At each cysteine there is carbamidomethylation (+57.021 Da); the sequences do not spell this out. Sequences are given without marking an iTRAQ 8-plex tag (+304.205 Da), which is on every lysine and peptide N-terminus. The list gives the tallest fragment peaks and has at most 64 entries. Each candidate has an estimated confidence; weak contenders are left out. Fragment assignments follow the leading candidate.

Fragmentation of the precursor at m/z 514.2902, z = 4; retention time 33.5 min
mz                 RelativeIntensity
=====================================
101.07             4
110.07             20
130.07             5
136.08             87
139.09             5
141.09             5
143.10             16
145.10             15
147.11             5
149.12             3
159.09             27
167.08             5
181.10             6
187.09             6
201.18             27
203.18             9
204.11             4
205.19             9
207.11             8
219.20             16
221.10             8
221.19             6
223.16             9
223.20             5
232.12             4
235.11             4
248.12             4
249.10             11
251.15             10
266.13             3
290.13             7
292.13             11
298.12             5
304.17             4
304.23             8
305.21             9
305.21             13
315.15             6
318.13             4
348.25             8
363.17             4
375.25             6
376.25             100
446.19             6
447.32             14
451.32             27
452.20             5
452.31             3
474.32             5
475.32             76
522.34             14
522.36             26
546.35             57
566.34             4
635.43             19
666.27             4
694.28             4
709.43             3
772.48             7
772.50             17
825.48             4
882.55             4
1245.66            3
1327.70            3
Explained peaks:
  451.32 y1
  522.36 y2
  635.43 y3
  772.50 y4
  376.25 b1
  475.32 b2
  546.35 b3
  709.43 b4
  348.25 a1
  447.32 a2
  207.11 internal AY-CO
  223.16 internal HL-CO
  235.11 internal AY
  251.15 internal HL
  266.13 internal QH
  292.13 internal YQ
  446.19 internal QMW
  452.20 internal WQH
  110.07 Imm-H
  136.08 Imm-Y
  159.09 Imm-W
  305.21 whole tag
Peptide call: AVAYQMWQHLAK [99%]
PTMs: only the fixed ones
Elemental formula: C81[13C]14H148N24[15N]2O22S
Precursor mass error: -3.7 ppm
Explained intensity: 65%
Backbone bonds with an ion: 8 of 11
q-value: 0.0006
Source protein: DUF4585 domain-containing protein (PROB1, A0ABI7ZQ89)
Location: 1010-1021
Stretches of unproven order: Q5-Q8

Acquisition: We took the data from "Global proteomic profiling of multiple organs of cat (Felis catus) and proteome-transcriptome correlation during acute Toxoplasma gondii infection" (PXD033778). The sample under study is from Felis catus. The sample: time: 7 days post-infection. Digestion was done with trypsin. Instrument = TripleTOF 5600.